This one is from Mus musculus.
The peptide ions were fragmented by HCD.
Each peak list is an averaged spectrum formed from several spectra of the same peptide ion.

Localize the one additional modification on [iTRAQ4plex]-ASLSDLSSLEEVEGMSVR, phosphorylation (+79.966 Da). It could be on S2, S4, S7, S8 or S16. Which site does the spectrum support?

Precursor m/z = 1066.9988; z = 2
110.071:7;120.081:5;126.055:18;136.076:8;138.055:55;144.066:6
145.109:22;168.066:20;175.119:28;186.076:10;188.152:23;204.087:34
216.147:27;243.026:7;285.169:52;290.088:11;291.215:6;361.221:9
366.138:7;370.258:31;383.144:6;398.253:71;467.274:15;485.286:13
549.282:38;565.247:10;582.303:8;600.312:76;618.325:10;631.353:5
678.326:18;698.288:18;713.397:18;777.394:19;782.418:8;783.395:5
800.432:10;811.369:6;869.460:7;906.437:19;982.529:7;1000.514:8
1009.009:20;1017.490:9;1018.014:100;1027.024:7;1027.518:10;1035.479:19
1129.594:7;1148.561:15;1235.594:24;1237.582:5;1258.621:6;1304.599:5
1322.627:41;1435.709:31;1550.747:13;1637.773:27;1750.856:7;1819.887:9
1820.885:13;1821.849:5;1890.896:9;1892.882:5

Modified at S2: [iTRAQ4plex]-AS[Phospho]LSDLSSLEEVEGMSVR. Fits S2, not S4: b2 at 383.144, y15 at 1637.773 and y16 at 1750.856. Compatible with y12 at 1322.627, y13 at 1435.709 and y15 at 1637.773: S2. Not compatible: S7. A fit to y12 at 1322.627, y13 at 1435.709 and y15 at 1637.773 is obtained with S2 and not with S8.

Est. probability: 0.99
Fragment assignments: 145.109 tag ion; 175.119 y1; 188.152 a1; 216.147 b1; 285.169 b2-98; 361.221 y3; 383.144 b2; 398.253 b3-98; 485.286 b4-98; 549.282 y5; 565.247 b4-18; 600.312 b5-98; 678.326 y6; 698.288 b5; 713.397 b6-98; 777.394 y7; 800.432 b7-98; 811.369 b6; 906.437 y8; 1018.014 p-98^2; 1035.479 y9; 1129.594 b10-98; 1148.561 y10; 1235.594 y11; 1258.621 b11-98; 1322.627 y12; 1435.709 y13; 1550.747 y14; 1637.773 y15; 1750.856 y16; 1819.887 y17-98; 1820.885 y17-98 M+1